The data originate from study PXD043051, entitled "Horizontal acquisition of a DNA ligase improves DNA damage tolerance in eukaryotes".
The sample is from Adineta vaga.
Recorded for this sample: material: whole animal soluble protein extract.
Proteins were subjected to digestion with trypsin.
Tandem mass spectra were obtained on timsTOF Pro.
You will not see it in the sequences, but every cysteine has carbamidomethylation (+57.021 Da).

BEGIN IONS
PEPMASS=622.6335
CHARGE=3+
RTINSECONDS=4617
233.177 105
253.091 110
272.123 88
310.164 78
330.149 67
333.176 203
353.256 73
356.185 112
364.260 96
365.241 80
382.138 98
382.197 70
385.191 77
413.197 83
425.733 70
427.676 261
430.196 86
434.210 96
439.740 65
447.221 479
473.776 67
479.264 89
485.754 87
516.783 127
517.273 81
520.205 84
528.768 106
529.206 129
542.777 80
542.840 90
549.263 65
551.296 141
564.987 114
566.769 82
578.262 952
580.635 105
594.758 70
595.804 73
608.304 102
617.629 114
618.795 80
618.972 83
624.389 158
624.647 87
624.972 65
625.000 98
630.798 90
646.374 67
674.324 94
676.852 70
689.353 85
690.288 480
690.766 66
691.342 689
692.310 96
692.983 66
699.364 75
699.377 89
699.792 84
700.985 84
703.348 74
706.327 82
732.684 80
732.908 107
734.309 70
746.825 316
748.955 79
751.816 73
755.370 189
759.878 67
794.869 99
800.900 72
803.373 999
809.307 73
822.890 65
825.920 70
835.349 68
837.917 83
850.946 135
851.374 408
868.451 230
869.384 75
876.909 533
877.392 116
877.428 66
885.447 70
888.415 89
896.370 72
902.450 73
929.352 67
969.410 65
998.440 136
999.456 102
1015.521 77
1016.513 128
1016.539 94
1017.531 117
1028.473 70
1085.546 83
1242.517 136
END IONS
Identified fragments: 803.373 y13^2, 578.262 y5, 691.342 y6, 876.909 y14^2, 690.288 y11^2, 447.221 y4, 851.374 y7, 746.825 y12^2, 868.451 b7, 333.176 y3, 624.389 b5, 998.440 y8, 1242.517 y10, 529.206 int(HDEF), 253.091 int(HD), 794.869 y13-17^2, 674.324 y6-17, 479.264 int(LLHD), 430.196 y4-17, 1015.521 b8, 425.733 b7-18^2
Proposed sequence: LFLLHDEFCLMNADK (99%)
Mods: only the fixed ones; Precursor error: -3.5 ppm; Share of listed intensity explained: 48%; Bond coverage: 11 of 14; Observed mass: 1864.879 Da